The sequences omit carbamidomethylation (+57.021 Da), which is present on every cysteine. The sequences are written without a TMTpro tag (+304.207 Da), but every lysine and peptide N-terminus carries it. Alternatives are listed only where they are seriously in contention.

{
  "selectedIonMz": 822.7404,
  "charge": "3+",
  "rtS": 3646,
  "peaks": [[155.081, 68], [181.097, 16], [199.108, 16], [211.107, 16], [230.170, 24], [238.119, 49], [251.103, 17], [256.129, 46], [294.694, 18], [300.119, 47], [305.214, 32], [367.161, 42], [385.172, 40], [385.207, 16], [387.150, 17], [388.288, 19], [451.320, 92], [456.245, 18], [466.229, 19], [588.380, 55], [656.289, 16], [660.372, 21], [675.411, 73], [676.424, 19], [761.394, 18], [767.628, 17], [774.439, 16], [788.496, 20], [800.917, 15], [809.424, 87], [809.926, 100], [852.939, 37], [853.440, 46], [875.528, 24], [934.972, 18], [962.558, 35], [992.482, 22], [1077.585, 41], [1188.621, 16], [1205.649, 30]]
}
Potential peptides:
1. VDY(+79.97)SPSDIQDSSLSHK [low]
2. VDYS(+79.97)PSDIQDSSLSHK [very low]
Protein: Microtubule-associated protein 1B (Map1b, P14873)
Residues: 1683-1698
Taxon: Mus musculus
Marked peaks for the first candidate: 294.694: y2++, 300.119: internal PSD, 305.214: whole tag, 387.150: internal SPSD, 451.320: y1, 588.380: y2, 656.289: internal PSDIQD, 675.411: y3, 788.496: y4, 800.917: y12-NH3++, 809.424: y12++, 809.926: y12++ M+1, 852.939: y13++, 853.440: y13++ M+1, 875.528: y5, 962.558: y6, 1077.585: y7, 1188.621: y8-NH3, 1205.649: y8

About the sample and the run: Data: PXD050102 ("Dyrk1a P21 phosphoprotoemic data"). This one is from Mus musculus. The sample: material: whole brain; time: postnatal day 21; extract: phosphopeptide immunoaffinity enrichment. Protease: trypsin. These are HCD spectra acquired on Orbitrap Fusion.